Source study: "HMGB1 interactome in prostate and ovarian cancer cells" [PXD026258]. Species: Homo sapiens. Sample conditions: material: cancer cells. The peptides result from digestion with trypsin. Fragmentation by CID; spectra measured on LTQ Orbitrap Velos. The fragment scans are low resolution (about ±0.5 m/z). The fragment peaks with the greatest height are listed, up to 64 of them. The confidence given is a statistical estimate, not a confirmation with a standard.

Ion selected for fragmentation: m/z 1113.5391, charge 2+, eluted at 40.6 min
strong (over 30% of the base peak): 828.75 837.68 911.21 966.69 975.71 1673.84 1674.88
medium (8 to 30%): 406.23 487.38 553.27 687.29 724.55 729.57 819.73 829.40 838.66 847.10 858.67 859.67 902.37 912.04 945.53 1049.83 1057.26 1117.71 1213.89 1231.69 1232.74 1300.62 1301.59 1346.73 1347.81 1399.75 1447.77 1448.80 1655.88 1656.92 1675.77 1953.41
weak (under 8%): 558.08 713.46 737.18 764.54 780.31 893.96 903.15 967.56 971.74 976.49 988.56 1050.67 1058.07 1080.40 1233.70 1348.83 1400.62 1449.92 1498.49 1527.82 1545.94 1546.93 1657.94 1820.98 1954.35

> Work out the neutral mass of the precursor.
The value is 2225.064 Da, the product of (m/z − 1.00728) and 2.

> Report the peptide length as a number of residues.
Residue count: 18.

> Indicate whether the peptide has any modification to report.
No.

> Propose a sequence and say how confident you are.
IYEFPETDDEEENKLVKK
Estimated probability: 99%

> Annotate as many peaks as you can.
487.38: y4, 729.57: y6 +NK, 858.67: y7 +E, 1231.69: y10 +DEE, 1346.73: y11 +D, 1447.77: y12 +T, 724.55: y12(2+), 1673.84: y14 +PE, 837.68: y14(2+), 1820.98: y15 +F, 911.21: y15(2+), 975.71: y16(2+) +E, 1057.26: y17(2+) +Y, 406.23: b3 +IYE, 553.27: b4 +F, 1655.88: y14-H2O, 966.69: y16-H2O(2+), 859.67: y7+i, 1232.74: y10+i, 1347.81: y11+i, 1448.80: y12+i, 1656.92: y14-H2O+i, 1674.88: y14+i

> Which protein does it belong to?
Septin-7 (SEPTIN7, Q16181), residues 222 to 239.

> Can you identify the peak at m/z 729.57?
That peak, m/z 729.57, is y6: the last 6 residues (NKLVKK), charge 1+.

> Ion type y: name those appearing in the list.
y4, y6, y7, y10, y11, y12, y14, y15, y16 and y17.